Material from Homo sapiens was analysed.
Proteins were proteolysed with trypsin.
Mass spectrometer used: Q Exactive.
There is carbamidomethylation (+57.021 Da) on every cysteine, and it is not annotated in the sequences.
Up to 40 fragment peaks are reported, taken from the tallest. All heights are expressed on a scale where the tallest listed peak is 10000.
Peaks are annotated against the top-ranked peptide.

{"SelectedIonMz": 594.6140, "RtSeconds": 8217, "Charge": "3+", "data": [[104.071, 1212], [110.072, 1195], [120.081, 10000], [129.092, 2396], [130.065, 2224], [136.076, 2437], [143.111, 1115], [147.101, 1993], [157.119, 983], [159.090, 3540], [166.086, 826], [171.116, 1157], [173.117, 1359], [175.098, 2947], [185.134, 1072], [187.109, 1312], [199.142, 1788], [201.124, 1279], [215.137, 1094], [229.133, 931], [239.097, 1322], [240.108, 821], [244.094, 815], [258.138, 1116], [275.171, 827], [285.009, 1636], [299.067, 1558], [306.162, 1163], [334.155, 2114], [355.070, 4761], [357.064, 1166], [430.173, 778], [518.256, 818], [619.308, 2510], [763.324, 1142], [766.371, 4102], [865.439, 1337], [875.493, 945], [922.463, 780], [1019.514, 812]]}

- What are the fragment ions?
  y2	275.171
y4	518.256
y5	619.308
y6	766.371
y7	865.439
y8	922.463
y9	1019.514
b2	334.155
b5	763.324
a2	306.162
EN internal	244.094
WEN internal	430.173
immonium F	120.081
immonium W	159.090

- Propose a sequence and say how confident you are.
  FWWENPGVFTNEQK
Chance of being right: 0.99
Alternatives: none

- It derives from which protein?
  Lactoperoxidase (LPO, P22079), residues 645 to 658.